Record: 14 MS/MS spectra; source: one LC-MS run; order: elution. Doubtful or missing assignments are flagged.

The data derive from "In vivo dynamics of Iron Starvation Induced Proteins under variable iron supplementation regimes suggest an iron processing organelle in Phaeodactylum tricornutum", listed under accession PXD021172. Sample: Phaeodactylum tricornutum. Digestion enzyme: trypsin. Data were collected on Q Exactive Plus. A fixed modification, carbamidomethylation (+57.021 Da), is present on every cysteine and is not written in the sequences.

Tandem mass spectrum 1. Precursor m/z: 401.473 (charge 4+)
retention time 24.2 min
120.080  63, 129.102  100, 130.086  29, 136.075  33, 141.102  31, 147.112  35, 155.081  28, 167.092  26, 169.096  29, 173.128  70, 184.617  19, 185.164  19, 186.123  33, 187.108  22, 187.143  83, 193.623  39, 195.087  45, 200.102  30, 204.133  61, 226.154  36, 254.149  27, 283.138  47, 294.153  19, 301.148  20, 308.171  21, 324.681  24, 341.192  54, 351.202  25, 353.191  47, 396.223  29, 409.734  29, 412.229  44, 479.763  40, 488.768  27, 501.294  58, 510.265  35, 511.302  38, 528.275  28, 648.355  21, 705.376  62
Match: QATINVGTIGHVAHGK, 0.99
Ions assigned: 129.102 = y1-H2O, 130.086 = y1-NH3, 147.112 = y1, 167.092 = int. GH-CO, 186.123 = y2-H2O, 187.108 = y2-NH3, 195.087 = int. GH, 200.102 = b2, 204.133 = y2, 283.138 = b3-H2O, 294.153 = int. GHV, 301.148 = b3, 308.171 = int. IGH, 324.681 = y6++, 341.192 = y3, 353.191 = y7++, 396.223 = b4-H2O, 409.734 = y8++, 412.229 = y4, 479.763 = y10-H2O++, 488.768 = y10++, 510.265 = b5-H2O, 511.302 = y5, 528.275 = b5, 648.355 = y6, 705.376 = y7

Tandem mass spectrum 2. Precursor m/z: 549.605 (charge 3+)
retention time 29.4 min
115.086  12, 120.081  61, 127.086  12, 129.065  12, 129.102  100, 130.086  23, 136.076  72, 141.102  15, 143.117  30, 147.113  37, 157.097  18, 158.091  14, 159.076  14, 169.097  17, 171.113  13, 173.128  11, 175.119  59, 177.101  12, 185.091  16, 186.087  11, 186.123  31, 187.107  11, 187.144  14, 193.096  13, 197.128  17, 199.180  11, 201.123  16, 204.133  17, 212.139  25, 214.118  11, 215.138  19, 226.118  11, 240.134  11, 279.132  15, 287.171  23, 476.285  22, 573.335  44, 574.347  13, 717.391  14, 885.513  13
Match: AGTSVVANDDGSPSLTR, 0.90
Ions assigned: 129.065 = b2, 158.091 = y1-NH3, 175.119 = y1, 186.123 = y3-H2O++, 287.171 = y5++, 476.285 = y4, 573.335 = y5, 717.391 = y7

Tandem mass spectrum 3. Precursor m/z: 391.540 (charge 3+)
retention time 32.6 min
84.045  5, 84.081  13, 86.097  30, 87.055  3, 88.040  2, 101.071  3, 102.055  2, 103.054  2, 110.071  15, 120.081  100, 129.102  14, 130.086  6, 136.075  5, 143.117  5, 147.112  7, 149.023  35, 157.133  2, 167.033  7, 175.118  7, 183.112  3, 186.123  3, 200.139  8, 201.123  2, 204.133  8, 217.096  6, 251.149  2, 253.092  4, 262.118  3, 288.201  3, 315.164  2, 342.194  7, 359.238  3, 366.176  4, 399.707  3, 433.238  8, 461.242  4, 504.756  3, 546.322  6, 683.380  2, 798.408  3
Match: FNLDHLTQGK, 0.99
Ions assigned: 84.045 = Imm-Q-NH3, 84.081 = Imm-K-NH3, 86.097 = Imm-L/I, 87.055 = Imm-N, 88.040 = Imm-D, 101.071 = Imm-Q, 110.071 = Imm-H, 120.081 = Imm-F, 129.102 = y1-H2O, 130.086 = y1-NH3, 147.112 = y1, 186.123 = y2-H2O, 204.133 = y2, 251.149 = int. HL, 253.092 = int. DH, 262.118 = b2, 315.164 = y3-NH3, 342.194 = y6++, 366.176 = int. LDH, 399.707 = y7++, 433.238 = y4, 546.322 = y5, 683.380 = y6, 798.408 = y7

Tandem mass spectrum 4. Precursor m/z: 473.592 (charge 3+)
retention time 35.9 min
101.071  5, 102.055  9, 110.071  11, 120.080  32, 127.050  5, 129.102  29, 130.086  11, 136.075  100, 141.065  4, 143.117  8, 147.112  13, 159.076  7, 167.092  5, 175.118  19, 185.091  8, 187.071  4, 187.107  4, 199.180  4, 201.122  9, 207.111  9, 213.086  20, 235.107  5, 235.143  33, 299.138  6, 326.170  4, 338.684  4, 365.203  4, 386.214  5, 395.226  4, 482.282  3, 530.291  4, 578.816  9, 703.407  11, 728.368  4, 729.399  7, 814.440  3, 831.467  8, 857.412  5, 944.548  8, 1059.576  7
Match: YVPDLQTLRGEK, 0.99
Ions assigned: 101.071 = Imm-Q, 102.055 = Imm-E, 129.102 = y1-H2O, 130.086 = y1-NH3, 136.075 = Imm-Y, 147.112 = y1, 159.076 = int. GE-CO, 167.092 = y3++, 185.091 = int. PD-CO, 187.071 = int. GE, 213.086 = int. PD, 235.143 = a2, 326.170 = int. PDL, 386.214 = y10+++, 530.291 = y9++, 578.816 = y10++, 703.407 = y6, 814.440 = y7-NH3, 831.467 = y7, 944.548 = y8, 1059.576 = y9

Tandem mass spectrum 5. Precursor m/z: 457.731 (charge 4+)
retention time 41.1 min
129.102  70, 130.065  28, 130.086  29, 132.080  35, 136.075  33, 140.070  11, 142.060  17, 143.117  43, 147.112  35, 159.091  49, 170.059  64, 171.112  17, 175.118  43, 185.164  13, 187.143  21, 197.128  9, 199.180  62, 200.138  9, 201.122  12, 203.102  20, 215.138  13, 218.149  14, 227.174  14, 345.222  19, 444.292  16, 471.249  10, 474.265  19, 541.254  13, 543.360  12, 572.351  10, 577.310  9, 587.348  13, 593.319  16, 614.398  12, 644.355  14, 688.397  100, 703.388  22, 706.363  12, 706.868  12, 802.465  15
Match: WTEPEHDRFLEGLAK, 0.90
Ions assigned: 129.102 = y1-H2O, 130.086 = y1-NH3, 147.112 = y1, 159.091 = Imm-W, 200.138 = y2-H2O, 201.122 = y2-NH3, 218.149 = y2, 471.249 = y12+++, 593.319 = y10++, 706.363 = y12++, 706.868 = y12++ iso1

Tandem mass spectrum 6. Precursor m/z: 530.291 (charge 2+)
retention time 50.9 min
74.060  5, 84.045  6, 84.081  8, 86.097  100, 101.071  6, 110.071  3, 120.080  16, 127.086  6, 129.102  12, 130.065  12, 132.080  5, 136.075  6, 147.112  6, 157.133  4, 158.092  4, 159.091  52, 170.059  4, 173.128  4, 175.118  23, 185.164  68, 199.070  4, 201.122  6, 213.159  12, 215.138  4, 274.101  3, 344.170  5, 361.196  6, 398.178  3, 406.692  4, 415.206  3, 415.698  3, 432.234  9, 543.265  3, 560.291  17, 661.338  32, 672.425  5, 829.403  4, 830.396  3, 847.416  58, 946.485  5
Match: LVWTQAWR, 0.99
Ions assigned: 74.060 = Imm-T, 84.045 = Imm-Q-NH3, 86.097 = Imm-L/I, 101.071 = Imm-Q, 158.092 = y1-NH3, 159.091 = Imm-W, 175.118 = y1, 185.164 = a2, 213.159 = b2, 344.170 = y2-NH3, 361.196 = y2, 415.206 = y3-NH3, 415.698 = y6-NH3++, 432.234 = y3, 543.265 = y4-NH3, 560.291 = y4, 661.338 = y5, 829.403 = y6-H2O, 830.396 = y6-NH3, 847.416 = y6, 946.485 = y7

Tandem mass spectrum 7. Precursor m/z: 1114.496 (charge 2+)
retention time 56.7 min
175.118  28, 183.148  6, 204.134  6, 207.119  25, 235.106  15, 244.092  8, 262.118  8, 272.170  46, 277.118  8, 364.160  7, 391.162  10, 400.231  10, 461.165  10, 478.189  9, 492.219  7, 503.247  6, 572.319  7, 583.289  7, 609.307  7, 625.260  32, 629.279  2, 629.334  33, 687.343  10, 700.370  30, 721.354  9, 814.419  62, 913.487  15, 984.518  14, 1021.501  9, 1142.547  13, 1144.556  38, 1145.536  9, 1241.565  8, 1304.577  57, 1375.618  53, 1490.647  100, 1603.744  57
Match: SFENFIDACCAVNAGTAQPR, 0.99
Ions assigned: 175.118 = y1, 235.106 = b2, 244.092 = int. EN, 262.118 = int. NF, 272.170 = y2, 277.118 = int. FE, 391.162 = int. FEN, 400.231 = y3, 461.165 = b4-NH3, 478.189 = b4, 572.319 = y5, 625.260 = b5, 629.334 = y6, 700.370 = y7, 814.419 = y8, 913.487 = y9, 984.518 = y10, 1144.556 = y11, 1304.577 = y12, 1375.618 = y13, 1490.647 = y14, 1603.744 = y15

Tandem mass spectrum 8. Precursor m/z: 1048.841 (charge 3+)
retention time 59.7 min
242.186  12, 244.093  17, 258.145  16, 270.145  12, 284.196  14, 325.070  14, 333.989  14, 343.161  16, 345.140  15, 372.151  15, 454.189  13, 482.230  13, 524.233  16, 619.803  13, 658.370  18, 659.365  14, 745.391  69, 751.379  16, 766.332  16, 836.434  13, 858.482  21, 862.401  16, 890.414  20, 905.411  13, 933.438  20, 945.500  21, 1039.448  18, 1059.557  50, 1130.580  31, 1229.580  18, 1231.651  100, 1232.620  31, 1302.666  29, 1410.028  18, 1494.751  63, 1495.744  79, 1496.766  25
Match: GAENVVFSTHCQNDLGLATANSLSGALNGAR, 0.90
Ions assigned: 244.093 = int. EN, 258.145 = int. LSG, 284.196 = int. LGL, 343.161 = int. ENV, 372.151 = b4, 454.189 = b5-NH3, 658.370 = y7, 745.391 = y8, 858.482 = y9, 945.500 = y10, 1059.557 = y11, 1130.580 = y12, 1231.651 = y13, 1302.666 = y14

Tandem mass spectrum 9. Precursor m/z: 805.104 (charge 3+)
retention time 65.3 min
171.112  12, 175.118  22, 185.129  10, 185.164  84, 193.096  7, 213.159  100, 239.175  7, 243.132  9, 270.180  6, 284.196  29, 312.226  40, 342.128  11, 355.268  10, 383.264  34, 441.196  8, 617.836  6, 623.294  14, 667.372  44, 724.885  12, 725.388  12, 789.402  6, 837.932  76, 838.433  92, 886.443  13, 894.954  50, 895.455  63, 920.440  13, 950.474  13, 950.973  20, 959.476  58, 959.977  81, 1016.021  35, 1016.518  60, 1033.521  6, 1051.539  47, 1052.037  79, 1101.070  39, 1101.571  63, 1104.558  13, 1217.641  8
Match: VIVAIENPEDVIAISARPYGMR, 0.99
Ions assigned: 171.112 = int. VA, 175.118 = y1, 185.129 = int. AI, 185.164 = a2, 213.159 = b2, 243.132 = int. IE, 284.196 = int. IVA, 312.226 = b3, 342.128 = int. PED, 355.268 = a4, 383.264 = b4, 441.196 = int. PEDV, 617.836 = y11++, 623.294 = y5, 667.372 = y12++, 724.885 = y13++, 725.388 = y13++ iso1, 789.402 = y14++, 837.932 = y15++, 838.433 = y15++ iso1, 886.443 = y16-NH3++, 894.954 = y16++, 895.455 = y16++ iso1, 920.440 = y8-NH3, 950.474 = y17-H2O++, 950.973 = y17-H2O++ iso1, 959.476 = y17++, 959.977 = y17++ iso1, 1016.021 = y18++, 1016.518 = y18++ iso1, 1033.521 = y9-NH3, 1051.539 = y19++, 1052.037 = y19++ iso1, 1101.070 = y20++, 1101.571 = y20++ iso1, 1104.558 = y10-NH3, 1217.641 = y11-NH3

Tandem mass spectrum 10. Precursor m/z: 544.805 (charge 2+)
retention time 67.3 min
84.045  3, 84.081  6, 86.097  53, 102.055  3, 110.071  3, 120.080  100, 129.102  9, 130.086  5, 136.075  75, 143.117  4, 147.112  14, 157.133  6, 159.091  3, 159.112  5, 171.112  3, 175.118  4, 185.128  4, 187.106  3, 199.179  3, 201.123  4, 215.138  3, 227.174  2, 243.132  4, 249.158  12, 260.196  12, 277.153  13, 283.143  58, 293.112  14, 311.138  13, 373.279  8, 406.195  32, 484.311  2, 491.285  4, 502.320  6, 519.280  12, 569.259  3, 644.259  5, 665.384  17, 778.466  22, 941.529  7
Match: FYIYELLK, 0.99
Ions assigned: 84.045 = Imm-E-H2O, 84.081 = Imm-K-NH3, 86.097 = Imm-L/I, 102.055 = Imm-E, 120.080 = Imm-F, 129.102 = y1-H2O, 130.086 = y1-NH3, 136.075 = Imm-Y, 147.112 = y1, 199.179 = int. LL-CO, 215.138 = int. EL-CO, 227.174 = int. LL, 243.132 = int. EL, 249.158 = int. YI-CO, 260.196 = y2, 277.153 = int. YI, 283.143 = a2, 293.112 = int. YE, 311.138 = b2, 373.279 = y3, 406.195 = int. IYE, 484.311 = y4-H2O, 502.320 = y4, 519.280 = int. IYEL, 569.259 = int. YIYE, 665.384 = y5, 778.466 = y6, 941.529 = y7

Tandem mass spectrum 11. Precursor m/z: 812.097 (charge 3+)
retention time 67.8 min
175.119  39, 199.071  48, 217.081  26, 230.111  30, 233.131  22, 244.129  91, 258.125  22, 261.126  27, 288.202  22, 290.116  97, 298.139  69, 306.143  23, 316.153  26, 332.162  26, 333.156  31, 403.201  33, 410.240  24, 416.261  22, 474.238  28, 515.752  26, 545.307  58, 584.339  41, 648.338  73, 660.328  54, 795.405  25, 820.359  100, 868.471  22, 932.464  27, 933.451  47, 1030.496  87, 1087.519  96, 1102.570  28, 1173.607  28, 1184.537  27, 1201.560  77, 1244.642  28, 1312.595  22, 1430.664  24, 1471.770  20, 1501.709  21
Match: AAM[+15.9949]LAATGFIVQAAGIHFPGM[+15.9949]LSK, 0.90
Ions assigned: 230.111 = int. ATG, 244.129 = int. AAT, 290.116 = b3, 306.143 = int. TGF, 332.162 = int. AM[+15.9949]L, 403.201 = b4, 410.240 = b5-CH4SO, 474.238 = b5, 584.339 = y6-CH4SO, 648.338 = y6, 795.405 = y7, 868.471 = y8-CH4SO, 932.464 = y8, 1102.570 = y10, 1173.607 = y11, 1244.642 = y12, 1471.770 = y14
Further peaks fit a co-eluting peptide: ESVVGGFAWATQNGPLCDEQLR (3+, m/z 812.05): 175.119 = y1, 217.081 = b2, 288.202 = y2, 416.261 = y3, 545.307 = y4, 660.328 = y5, 820.359 = y6, 933.451 = b9, 1030.496 = y8, 1087.519 = y9, 1201.560 = y10, 1430.664 = y12, 1501.709 = b15

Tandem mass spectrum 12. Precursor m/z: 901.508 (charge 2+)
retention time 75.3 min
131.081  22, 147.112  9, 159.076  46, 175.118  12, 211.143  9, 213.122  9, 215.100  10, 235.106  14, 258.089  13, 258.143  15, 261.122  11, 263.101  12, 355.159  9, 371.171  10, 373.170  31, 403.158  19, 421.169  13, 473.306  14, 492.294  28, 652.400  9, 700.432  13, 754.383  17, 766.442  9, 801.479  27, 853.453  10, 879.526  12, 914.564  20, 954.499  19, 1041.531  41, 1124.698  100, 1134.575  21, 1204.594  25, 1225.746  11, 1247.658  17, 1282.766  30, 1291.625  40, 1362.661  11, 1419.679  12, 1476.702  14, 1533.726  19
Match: SAVDFGTPLLTNLNLVK, 0.99
Ions assigned: 131.081 = a2, 147.112 = y1, 159.076 = b2, 211.143 = int. PL, 215.100 = int. VD, 235.106 = int. DF-CO, 258.143 = b3, 263.101 = int. DF, 355.159 = b4-H2O, 373.170 = b4, 421.169 = int. DFGT, 473.306 = y4, 652.400 = int. PLLTNL, 700.432 = y6, 801.479 = y7, 914.564 = y8, 1124.698 = y10, 1225.746 = y11, 1282.766 = y12

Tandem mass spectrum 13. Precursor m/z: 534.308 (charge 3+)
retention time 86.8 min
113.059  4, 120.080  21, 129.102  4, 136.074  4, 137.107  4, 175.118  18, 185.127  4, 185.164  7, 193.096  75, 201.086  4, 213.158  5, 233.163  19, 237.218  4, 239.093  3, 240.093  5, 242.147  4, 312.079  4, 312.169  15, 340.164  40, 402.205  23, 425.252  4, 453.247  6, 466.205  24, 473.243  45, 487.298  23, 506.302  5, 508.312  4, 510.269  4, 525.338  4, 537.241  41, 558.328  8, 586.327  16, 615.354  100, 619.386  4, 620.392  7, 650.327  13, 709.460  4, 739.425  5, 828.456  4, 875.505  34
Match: VLLQALAELIAGM[+15.9949]SR, 0.99
Ions assigned: 175.118 = y1, 185.164 = a2, 213.158 = b2, 242.147 = int. IAG, 402.205 = y4-CH4SO, 466.205 = y4, 473.243 = y9-H2O++, 508.312 = b5-NH3, 525.338 = b5, 537.241 = y5, 586.327 = y6-CH4SO, 650.327 = y6, 709.460 = b7, 828.456 = y8-CH4SO

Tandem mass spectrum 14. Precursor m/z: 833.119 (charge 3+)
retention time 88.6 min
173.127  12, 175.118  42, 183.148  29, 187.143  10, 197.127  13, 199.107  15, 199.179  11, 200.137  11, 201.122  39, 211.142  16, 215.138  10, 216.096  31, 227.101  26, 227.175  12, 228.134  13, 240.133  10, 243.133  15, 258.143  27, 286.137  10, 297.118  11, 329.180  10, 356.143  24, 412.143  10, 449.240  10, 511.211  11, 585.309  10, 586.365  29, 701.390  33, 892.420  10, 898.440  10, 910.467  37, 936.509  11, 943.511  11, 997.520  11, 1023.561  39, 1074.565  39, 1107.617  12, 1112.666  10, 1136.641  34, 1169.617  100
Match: VSTEGVIETVVTLPEEIDAIQVR, 0.60
Ions assigned: 175.118 = y1, 286.137 = int. EGV, 356.143 = int. PEE, 585.309 = y10++, 586.365 = y5, 701.390 = y6, 898.440 = b9-H2O, 943.511 = y8, 997.520 = b10-H2O, 1169.617 = y10